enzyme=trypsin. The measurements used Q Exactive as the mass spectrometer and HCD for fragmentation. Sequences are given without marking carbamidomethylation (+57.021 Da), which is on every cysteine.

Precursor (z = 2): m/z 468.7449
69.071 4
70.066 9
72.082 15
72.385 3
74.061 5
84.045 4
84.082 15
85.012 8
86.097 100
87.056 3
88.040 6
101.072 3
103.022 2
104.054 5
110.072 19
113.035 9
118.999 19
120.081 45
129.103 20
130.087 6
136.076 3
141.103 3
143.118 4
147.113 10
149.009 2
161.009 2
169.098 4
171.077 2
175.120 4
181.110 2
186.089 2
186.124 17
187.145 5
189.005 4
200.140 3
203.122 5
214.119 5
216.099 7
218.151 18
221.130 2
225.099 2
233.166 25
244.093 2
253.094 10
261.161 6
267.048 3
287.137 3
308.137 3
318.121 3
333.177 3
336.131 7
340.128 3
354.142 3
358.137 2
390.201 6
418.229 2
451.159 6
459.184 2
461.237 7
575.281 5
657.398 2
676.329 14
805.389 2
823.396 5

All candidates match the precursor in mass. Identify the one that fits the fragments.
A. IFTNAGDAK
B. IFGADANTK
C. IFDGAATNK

Option A. The b and y ion matches total 9 for A, 5 for B and 5 for C.

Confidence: 0.99
Peak annotations: 147.113 -> y1, 218.151 -> y2, 333.177 -> y3, 390.201 -> y4, 461.237 -> y5, 575.281 -> y6, 676.329 -> y7, 823.396 -> y8, 261.161 -> b2, 129.103 -> y1-H2O, 130.087 -> y1-NH3, 200.140 -> y2-H2O, 805.389 -> y8-H2O, 233.166 -> a2, 186.089 -> internal NA, 216.099 -> internal TN, 244.093 -> internal AGD, 287.137 -> internal TNA, 358.137 -> internal NAGD, 74.061 -> imm T, 84.082 -> imm K-NH3, 86.097 -> imm L/I, 87.056 -> imm N, 88.040 -> imm D, 120.081 -> imm F